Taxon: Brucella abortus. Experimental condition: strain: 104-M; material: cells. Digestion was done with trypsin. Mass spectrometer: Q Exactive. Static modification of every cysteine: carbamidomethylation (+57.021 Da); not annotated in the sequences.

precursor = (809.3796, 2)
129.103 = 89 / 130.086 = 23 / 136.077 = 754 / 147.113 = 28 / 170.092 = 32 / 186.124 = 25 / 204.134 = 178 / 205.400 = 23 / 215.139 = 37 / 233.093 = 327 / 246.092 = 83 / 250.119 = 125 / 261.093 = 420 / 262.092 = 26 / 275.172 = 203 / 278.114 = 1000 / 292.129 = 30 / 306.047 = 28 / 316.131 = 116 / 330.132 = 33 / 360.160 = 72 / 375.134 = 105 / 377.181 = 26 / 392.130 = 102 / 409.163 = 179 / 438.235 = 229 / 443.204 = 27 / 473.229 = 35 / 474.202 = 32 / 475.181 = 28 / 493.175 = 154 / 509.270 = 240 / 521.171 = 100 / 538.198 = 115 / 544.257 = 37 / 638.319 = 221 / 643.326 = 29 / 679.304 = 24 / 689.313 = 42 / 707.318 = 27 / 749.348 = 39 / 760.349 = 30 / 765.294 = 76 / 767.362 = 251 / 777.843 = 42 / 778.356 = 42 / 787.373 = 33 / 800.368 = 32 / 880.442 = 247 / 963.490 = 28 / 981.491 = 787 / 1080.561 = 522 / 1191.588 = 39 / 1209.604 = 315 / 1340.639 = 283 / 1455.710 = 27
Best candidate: YNMEVTLEEAYAGK
Assignment confidence: 99%
PTMs: none; Theoretical neutral mass: 1616.7392 Da; Precursor mass error: +3.4 ppm; Intensity explained: 82%; Cleavages seen: 12 of 13; Protein: Chaperone protein DnaJ (dnaJ, Q57AD6); Protein's organism: Brucella abortus; Neutral mass: 1616.745 Da; Residues the ladder does not order: Y1-N2
Peak assignments: y1 (147.113) | y2 (204.134) | y3 (275.172) | y4 (438.235) | y5 (509.270) | y6 (638.319) | y7 (767.362) | y8 (880.442) | y9 (981.491) | y10 (1080.561) | y11 (1209.604) | y12 (1340.639) | b2 (278.114) | b4 (538.198) | y1-H2O (129.103) | y1-NH3 (130.086) | y2-H2O (186.124) | y7-H2O (749.348) | y11-H2O (1191.588) | b3-NH3 (392.130) | b4-NH3 (521.171) | a2 (250.119) | p-H2O++ (800.368) | internal-TL (215.139) | internal-NM (246.092) | internal-ME (261.093) | internal-YAG (292.129) | internal-EEA (330.132) | internal-MEV (360.160) | internal-NME (375.134) | internal-NMEV (474.202) | imm Y (136.077)